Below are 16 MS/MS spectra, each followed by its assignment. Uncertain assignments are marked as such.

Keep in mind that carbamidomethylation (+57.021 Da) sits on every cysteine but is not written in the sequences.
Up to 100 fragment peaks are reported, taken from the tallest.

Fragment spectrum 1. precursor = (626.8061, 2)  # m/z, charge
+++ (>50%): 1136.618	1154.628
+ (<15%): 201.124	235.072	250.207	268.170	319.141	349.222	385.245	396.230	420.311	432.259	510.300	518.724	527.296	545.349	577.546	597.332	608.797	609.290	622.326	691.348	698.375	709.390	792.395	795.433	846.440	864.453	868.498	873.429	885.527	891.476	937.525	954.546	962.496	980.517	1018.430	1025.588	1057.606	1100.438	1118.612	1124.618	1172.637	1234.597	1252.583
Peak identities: y4 432.259 | y5 545.349 | y8-NH3 868.498 | y8 885.527 | y9-H3PO4 954.546 | b10-H3PO4 980.517 | y10-H3PO4 1025.588
Suggested sequence: EAS[+79.9663]PSRLSVAR - 90%
Calculated mass: 1251.5973 Da
Measured neutral mass: 1251.598 Da

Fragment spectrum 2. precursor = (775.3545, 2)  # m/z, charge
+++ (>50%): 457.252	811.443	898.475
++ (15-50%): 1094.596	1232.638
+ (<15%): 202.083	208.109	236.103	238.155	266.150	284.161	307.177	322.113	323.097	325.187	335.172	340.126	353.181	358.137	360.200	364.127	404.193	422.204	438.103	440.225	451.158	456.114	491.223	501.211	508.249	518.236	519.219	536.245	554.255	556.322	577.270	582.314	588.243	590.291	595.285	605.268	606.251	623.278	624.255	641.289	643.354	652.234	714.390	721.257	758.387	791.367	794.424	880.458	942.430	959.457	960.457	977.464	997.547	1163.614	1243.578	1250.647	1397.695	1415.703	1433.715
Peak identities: b2 202.083 | internal PVS-H2O 266.150 | internal PVS 284.161 | b4-H3PO4 358.137 | y3 360.200 | internal S[+79.9663]PV 364.127 | b4-H2O 438.103 | y4-NH3 440.225 | internal SS[+79.9663]PV 451.158 | b4 456.114 | y4 457.252 | b6-H3PO4 554.255 | y5 556.322 | y12-H3PO4^2+ 582.314 | b7-H3PO4 641.289 | y6 643.354 | b6 652.234 | y7 714.390 | b7-H2O 721.257 | y8-NH3 794.424 | y8 811.443 | y9-H2O 880.458 | y9 898.475 | y10 997.547 | y11 1094.596 | y12-H3PO4 1163.614 | y12-H2O 1243.578 | y13-H3PO4 1250.647
Suggested sequence: NSSS[+79.9663]PVSPASVPGQR - 99%
Calculated mass: 1548.6934 Da
Measured neutral mass: 1548.694 Da

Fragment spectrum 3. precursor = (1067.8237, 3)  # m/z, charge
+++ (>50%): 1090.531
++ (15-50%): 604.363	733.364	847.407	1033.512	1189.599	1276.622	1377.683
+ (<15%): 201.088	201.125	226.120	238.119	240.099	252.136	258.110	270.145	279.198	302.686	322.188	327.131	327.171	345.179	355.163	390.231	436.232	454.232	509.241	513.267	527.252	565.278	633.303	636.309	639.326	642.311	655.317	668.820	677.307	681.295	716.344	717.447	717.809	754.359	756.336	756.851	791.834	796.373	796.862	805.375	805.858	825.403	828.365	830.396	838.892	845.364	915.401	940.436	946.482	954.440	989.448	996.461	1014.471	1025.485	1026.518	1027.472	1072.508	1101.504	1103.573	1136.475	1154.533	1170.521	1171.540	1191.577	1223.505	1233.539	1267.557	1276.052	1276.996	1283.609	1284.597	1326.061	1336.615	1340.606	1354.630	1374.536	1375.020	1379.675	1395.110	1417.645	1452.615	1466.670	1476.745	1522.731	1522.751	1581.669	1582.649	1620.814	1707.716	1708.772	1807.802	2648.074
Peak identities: internal AE 201.088 | internal VT 201.125 | internal EQ-H2O 240.099 | internal EQ 258.110 | y2 322.188 | internal GSVT 345.179 | y3 436.232 | y4 565.278 | y5 636.309 | b13-H3PO4^2+ 642.311 | b7 681.295 | y6-NH3 716.344 | b14-H2O^2+ 717.809 | y6 733.364 | b8 828.365 | y7 847.407 | b9 915.401 | y8 946.482 | b10-H2O 996.461 | b10 1014.471 | y9 1033.512 | y10-H2O 1072.508 | y10 1090.531 | b11 1101.504 | b12-H3PO4 1170.521 | y11 1189.599 | y12 1276.622 | b13-H3PO4 1283.609 | b14-H3PO4 1354.630 | y13 1377.683 | b14 1452.615 | y14 1476.745 | b15 1581.669 | y16 1620.814 | b17-H2O 1707.716
Suggested sequence: TEQGGAHFSVSS[+79.9663]LAEGSVTSVGSVNPAENFR - 95%
Calculated mass: 3200.4412 Da
Measured neutral mass: 3200.449 Da

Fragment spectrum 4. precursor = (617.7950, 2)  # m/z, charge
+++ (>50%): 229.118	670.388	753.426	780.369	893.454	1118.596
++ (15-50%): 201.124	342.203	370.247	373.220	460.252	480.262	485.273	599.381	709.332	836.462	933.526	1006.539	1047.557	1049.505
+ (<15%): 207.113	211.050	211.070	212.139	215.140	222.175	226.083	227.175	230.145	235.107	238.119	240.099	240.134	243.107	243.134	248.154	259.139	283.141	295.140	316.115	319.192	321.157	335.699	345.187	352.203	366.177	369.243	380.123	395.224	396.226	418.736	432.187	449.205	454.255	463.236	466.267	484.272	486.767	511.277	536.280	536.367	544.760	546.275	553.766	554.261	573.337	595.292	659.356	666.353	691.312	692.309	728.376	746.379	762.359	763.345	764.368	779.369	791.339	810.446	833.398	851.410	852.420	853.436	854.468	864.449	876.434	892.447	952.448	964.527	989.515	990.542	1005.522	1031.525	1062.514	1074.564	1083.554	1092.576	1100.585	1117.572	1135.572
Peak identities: y2-NH3 259.139 | b4 283.141 | y6^2+ 335.699 | b5-H2O 366.177 | y3 373.220 | internal PTT[+79.9663] 380.123 | y4 460.252 | y10-H2O^2+ 544.760 | y10^2+ 553.766 | y5 573.337 | y6 670.388 | y7-H3PO4 753.426 | y7-H2O 833.398 | y7 851.410 | y8-H3PO4 854.468 | y8 952.448 | y9 1049.505
Suggested sequence: AGGPTT[+79.9663]PLSPTR - 99%
Calculated mass: 1233.5755 Da
Measured neutral mass: 1233.575 Da

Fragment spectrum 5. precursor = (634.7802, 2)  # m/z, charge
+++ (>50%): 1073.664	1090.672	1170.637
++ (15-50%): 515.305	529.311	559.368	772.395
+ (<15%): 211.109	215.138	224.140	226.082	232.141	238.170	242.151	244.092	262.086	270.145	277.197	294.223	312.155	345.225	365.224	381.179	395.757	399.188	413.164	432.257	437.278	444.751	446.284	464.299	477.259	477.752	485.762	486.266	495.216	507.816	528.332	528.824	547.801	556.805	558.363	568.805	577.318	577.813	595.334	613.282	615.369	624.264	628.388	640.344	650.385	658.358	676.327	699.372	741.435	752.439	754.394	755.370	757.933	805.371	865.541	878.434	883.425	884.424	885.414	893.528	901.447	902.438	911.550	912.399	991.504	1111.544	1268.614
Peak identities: y2 232.141 | b3-H3PO4 270.145 | y3 345.225 | b4-H3PO4 399.188 | y4 432.257 | y5 529.311 | y6-H2O 640.344 | y6 658.358 | y7-H2O 754.394 | y7-NH3 755.370 | y7 772.395 | y8-H2O 883.425 | y8-NH3 884.424 | y8 901.447
Suggested sequence: SS[+79.9663]LENEPSLGR - 50% or S[+79.9663]SLENEPSLGR - 50%
Measured neutral mass: 1267.546 Da

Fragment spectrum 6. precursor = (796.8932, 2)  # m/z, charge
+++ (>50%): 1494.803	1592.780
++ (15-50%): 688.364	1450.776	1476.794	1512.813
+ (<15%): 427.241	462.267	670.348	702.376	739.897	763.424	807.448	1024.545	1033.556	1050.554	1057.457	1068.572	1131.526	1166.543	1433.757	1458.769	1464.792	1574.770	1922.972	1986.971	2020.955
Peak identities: b5 427.241 | y4 462.267 | y6-H2O 670.348 | y6 688.364 | b9-H3PO4 807.448 | y10-H3PO4 1068.572 | b11 1131.526 | y10 1166.543 | precursor 1592.780
Suggested sequence: AAGARPLTS[+79.9663]PESLSR - 55%
Measured neutral mass: 1591.772 Da

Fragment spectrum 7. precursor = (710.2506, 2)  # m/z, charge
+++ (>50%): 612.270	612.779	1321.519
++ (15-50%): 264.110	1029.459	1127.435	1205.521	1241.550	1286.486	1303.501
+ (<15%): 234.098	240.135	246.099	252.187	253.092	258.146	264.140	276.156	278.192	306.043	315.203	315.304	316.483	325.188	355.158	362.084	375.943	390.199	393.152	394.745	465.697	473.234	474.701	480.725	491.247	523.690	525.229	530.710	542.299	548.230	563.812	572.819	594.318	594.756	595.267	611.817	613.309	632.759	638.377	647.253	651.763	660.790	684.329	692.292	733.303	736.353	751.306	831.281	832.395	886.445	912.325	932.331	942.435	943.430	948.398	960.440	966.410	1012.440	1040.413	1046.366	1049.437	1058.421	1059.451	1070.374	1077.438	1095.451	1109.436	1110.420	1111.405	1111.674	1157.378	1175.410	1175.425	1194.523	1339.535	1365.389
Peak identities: y2-H2O 258.146 | b3-H3PO4 264.110 | y2 276.156 | b3 362.084 | y3 390.199 | b4-H3PO4 393.152 | y4-H2O 473.234 | y8-H3PO4^2+ 480.725 | y4 491.247 | b9-H3PO4^2+ 523.690 | y10-H3PO4^2+ 632.759 | b7-H3PO4 831.281 | b8-H3PO4 932.331 | y8-H3PO4 960.440 | y8-H2O 1040.413 | b9-H3PO4 1046.366 | y8 1058.421 | y9-H3PO4 1127.435 | b10-H3PO4 1175.410
Suggested sequence: GHS[+79.9663]ERS[+79.9663]DTNEK - 95%
Calculated mass: 1418.4865 Da
Measured neutral mass: 1418.487 Da

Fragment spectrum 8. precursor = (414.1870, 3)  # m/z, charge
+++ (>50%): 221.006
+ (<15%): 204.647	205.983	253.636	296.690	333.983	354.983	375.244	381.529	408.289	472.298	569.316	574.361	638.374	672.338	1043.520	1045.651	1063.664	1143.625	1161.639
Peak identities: precursor-H3PO4^3+ 381.529
Suggested sequence: RVETS[+79.9663]EHFR - 40% or RVET[+79.9663]SEHFR - 20%
Measured neutral mass: 1239.539 Da

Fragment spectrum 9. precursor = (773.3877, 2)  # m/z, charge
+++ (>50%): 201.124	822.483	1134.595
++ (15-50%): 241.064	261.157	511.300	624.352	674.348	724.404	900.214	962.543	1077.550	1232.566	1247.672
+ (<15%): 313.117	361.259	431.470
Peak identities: b2 201.124 | y2 261.157 | y4 511.300 | precursor-H3PO4^2+ 724.404 | y7 822.483 | y9-H3PO4 962.543 | y11-H3PO4 1134.595 | y11 1232.566 | y12-H3PO4 1247.672
Suggested sequence: SLLGDS[+79.9663]APTLHLNK - 99%
Calculated mass: 1544.7600 Da
Measured neutral mass: 1544.761 Da

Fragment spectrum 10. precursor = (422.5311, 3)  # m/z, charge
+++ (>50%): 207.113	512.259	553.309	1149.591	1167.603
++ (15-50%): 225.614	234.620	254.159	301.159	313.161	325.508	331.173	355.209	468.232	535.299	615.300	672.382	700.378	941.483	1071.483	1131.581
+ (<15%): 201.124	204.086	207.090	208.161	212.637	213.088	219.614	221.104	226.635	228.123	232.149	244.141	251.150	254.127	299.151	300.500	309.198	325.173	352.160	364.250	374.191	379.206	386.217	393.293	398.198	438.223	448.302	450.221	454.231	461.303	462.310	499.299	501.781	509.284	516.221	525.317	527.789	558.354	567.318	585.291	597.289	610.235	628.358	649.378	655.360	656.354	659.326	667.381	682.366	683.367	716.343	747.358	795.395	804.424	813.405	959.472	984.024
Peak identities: b4^2+ 226.635 | y4-H3PO4^2+ 234.620 | y2-H3PO4 244.141 | b2 254.159 | y3-H3PO4 331.173 | b3 355.209 | y4-H3PO4 468.232 | a5 525.317 | b5-H2O 535.299 | b5 553.309 | y5-H3PO4 615.300 | a6 672.382 | b6-H2O 682.366 | b6 700.378 | y6-H3PO4 716.343 | y7-H3PO4 813.405
Suggested sequence: RPTPTFHSS[+79.9663]R - 85% or RPTPTFHS[+79.9663]SR - 15%
Calculated mass: 1264.5714 Da
Measured neutral mass: 1264.571 Da

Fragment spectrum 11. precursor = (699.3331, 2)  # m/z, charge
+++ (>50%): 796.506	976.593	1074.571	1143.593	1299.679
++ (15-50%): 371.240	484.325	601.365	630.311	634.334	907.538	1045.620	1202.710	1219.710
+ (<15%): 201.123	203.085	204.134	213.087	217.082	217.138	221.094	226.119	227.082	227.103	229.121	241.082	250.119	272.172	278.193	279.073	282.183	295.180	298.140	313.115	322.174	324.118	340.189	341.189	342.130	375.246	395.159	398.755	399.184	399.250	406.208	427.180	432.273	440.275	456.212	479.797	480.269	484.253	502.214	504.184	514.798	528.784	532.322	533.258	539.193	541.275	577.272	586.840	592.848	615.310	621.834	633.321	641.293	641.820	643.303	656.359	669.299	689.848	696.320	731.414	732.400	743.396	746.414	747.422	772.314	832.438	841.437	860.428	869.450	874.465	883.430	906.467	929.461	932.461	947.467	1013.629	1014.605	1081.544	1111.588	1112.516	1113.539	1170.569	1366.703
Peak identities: b3-H3PO4 226.119 | y3 371.240 | y7^2+ 398.755 | y8-H3PO4^2+ 440.275 | y4 484.325 | b5-H3PO4 504.184 | y9-H2O^2+ 528.784 | y11-H3PO4^2+ 621.834 | y7 796.506 | y9-H3PO4 976.593 | y9 1074.571 | y10-H3PO4 1143.593
Suggested sequence: GVS[+79.9663]PT[+79.9663]PSKIPVR - 99%
Calculated mass: 1396.6517 Da
Measured neutral mass: 1396.652 Da

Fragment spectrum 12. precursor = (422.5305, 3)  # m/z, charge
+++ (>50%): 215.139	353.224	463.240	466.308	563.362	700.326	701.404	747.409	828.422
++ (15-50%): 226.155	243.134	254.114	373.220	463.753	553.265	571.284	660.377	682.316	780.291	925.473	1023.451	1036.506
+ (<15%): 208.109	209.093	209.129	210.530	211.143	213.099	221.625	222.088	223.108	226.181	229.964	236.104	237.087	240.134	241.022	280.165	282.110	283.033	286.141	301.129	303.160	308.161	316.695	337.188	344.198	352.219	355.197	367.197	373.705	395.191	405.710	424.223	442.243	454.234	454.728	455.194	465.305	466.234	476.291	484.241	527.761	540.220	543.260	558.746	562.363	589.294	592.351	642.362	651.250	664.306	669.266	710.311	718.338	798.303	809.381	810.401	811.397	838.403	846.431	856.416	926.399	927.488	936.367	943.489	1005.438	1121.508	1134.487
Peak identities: a2 215.139 | y4-H3PO4^2+ 221.625 | internal PK 226.155 | b2 243.134 | internal EPK-H2O 337.188 | internal EPK 355.197 | y3 373.220 | y4-H3PO4 442.243 | y7-NH3^2+ 455.194 | y8-H3PO4^2+ 463.240 | internal EPKE 484.241 | y9-H3PO4^2+ 527.761 | y4 540.220 | y5-H3PO4 571.284 | y5-H2O 651.250 | y5 669.266 | y6-H3PO4 700.326 | y6-H2O 780.291 | y6 798.303 | y7-H3PO4 828.422 | y8-H3PO4 925.473 | y7 926.399 | y8-H2O 1005.438 | y8 1023.451 | y9-H2O 1134.487
Suggested sequence: LEPKEES[+79.9663]PTR - 99%
Calculated mass: 1264.5700 Da
Measured neutral mass: 1264.570 Da

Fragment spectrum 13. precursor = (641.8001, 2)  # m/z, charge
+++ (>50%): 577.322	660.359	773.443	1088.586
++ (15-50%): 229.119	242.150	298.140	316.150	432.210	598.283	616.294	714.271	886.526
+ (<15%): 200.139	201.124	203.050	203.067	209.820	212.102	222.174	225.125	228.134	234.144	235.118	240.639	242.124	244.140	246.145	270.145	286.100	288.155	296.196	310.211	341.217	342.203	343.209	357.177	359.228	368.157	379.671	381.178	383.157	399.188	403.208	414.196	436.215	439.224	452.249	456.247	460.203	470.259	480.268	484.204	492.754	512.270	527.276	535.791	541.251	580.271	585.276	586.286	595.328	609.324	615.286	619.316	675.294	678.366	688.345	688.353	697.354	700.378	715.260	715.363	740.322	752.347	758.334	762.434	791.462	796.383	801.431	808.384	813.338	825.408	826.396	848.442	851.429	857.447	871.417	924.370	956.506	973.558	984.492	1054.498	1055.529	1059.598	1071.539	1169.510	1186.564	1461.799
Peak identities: a2 201.124 | b2 229.119 | y2 234.144 | b3 342.203 | y4-H3PO4 432.210 | b4-H2O 452.249 | b4 470.259 | y6-H3PO4 616.294 | y6 714.271 | y7-H3PO4 715.363 | y7 813.338 | y8-NH3 924.370 | y9-H3PO4 956.506 | y10-H3PO4 1071.539 | y10 1169.510
Suggested sequence: IDLQVPSS[+79.9663]ESK - 60% or IDLQVPS[+79.9663]SESK - 25% or IDLQVPSSES[+79.9663]K - 15%
Measured neutral mass: 1281.586 Da

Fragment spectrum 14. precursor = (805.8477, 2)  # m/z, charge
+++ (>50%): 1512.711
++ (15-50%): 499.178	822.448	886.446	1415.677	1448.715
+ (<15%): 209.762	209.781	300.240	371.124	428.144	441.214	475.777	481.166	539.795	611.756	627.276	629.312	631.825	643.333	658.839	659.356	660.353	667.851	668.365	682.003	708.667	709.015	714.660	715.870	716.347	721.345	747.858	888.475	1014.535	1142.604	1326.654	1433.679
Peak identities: b4-H3PO4 371.124 | b5-H3PO4 428.144 | b6-H3PO4 499.178 | b7-H3PO4 627.276 | y12^2+ 629.312 | y6-NH3 643.333 | y6 660.353 | y14-H3PO4^2+ 721.345 | y8-CH4SO 822.448 | y8 886.446 | y9 1014.535 | y11 1142.604 | y13-H3PO4 1326.654
Suggested sequence: ADS[+79.9663]DGAKPEPVAM[+15.9949]AR - 99%
Calculated mass: 1609.6807 Da
Measured neutral mass: 1609.681 Da

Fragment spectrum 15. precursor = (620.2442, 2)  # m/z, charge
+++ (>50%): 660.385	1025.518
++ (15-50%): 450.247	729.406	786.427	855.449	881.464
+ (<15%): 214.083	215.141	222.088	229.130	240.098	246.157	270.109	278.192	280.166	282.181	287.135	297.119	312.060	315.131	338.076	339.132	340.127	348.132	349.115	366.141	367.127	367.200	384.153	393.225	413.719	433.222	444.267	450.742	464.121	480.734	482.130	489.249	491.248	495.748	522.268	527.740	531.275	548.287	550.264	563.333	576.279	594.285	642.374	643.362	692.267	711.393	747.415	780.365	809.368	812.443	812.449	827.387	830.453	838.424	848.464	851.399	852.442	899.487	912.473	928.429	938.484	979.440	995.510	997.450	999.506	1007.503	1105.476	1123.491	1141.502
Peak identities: b3-H3PO4 214.083 | y2-NH3 229.130 | y2 246.157 | b3 312.060 | b4-H3PO4 315.131 | y3 393.225 | y4-NH3 433.222 | y4 450.247 | b5-H3PO4 482.130 | y10-H3PO4^2+ 527.740 | y5 563.333 | y6-NH3 643.362 | y6 660.385 | b7-H3PO4 692.267 | y7-H3PO4 729.406 | y7-H2O 809.368 | y7 827.387 | y8-H3PO4 830.453 | y8 928.429 | y9-H3PO4 997.450
Suggested sequence: SGS[+79.9663]TS[+79.9663]PLGFAR - 85% or S[+79.9663]GSTS[+79.9663]PLGFAR - 15%
Calculated mass: 1238.4734 Da
Measured neutral mass: 1238.474 Da

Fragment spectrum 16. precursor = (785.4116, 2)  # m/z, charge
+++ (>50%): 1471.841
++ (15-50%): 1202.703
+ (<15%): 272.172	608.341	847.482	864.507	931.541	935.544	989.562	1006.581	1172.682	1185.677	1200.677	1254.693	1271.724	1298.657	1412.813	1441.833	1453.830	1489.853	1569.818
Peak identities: y2 272.172 | b7-H3PO4 608.341 | y7-NH3 847.482 | y7 864.507 | y8 935.544 | y9-NH3 989.562 | y9 1006.581 | y11-NH3 1185.677 | b12-H3PO4 1200.677 | y11 1202.703 | y12-H3PO4 1271.724 | b12 1298.657 | precursor 1569.818
Suggested sequence: SLS[+79.9663]PVAAPPLREPR - 80% or S[+79.9663]LSPVAAPPLREPR - 10%
Measured neutral mass: 1568.809 Da

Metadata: Organism: Homo sapiens. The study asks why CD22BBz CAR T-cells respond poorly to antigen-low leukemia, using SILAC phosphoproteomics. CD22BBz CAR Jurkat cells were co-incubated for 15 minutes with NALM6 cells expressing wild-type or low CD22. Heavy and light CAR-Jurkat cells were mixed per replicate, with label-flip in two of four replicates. For digestion, trypsin was used. The mass spectrometer used for acquisition was Q Exactive HF-X. The software merged each recognised isotope cluster into one peak at charge 1.